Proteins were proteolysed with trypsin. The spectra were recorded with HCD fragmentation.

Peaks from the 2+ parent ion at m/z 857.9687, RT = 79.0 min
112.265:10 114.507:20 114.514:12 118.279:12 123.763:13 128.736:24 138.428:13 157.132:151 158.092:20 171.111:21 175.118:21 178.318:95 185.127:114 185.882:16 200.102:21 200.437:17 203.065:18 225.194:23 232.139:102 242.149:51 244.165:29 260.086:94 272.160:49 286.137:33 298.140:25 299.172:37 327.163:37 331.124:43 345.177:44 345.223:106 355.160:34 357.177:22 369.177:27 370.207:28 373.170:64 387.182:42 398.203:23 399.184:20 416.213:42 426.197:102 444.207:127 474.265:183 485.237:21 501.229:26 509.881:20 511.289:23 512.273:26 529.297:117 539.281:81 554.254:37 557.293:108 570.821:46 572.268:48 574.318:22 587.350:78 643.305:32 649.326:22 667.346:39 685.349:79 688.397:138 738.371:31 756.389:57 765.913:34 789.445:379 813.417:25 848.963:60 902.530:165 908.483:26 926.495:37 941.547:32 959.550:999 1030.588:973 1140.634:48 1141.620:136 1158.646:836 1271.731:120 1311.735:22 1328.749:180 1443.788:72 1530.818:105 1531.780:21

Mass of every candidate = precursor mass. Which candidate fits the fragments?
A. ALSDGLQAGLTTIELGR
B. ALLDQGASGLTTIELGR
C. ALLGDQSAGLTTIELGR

Which one? A, ALSDGLQAGLTTIELGR.

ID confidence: 99%
Fragment annotation:
157.132  a2
158.092  y1-NH3
171.111  internal-GL
175.118  y1
185.127  b2
200.102  internal-QA
203.065  internal-SD
232.139  y2
242.149  internal-LQ
244.165  a3
260.086  internal-SDG
272.160  b3
286.137  internal-DGL
299.172  internal-GLQ
345.223  y3
369.177  b4-H2O
370.207  internal-GLQA
373.170  internal-LSDG
387.182  b4
416.213  a5
426.197  b5-H2O
444.207  b5
474.265  y4
529.297  a6
539.281  b6-H2O
557.293  b6
570.821  y11-H2O^2
587.350  y5
667.346  b7-H2O
685.349  b7
688.397  y6
738.371  b8-H2O
756.389  b8
765.913  y15^2
789.445  y7
813.417  b9
848.963  parent-H2O^2
902.530  y8
908.483  b10-H2O
926.495  b10
941.547  y9-H2O
959.550  y9
1030.588  y10
1140.634  y11-H2O
1141.620  y11-NH3
1158.646  y11
1271.731  y12
1311.735  y13-NH3
1328.749  y13
1443.788  y14
1530.818  y15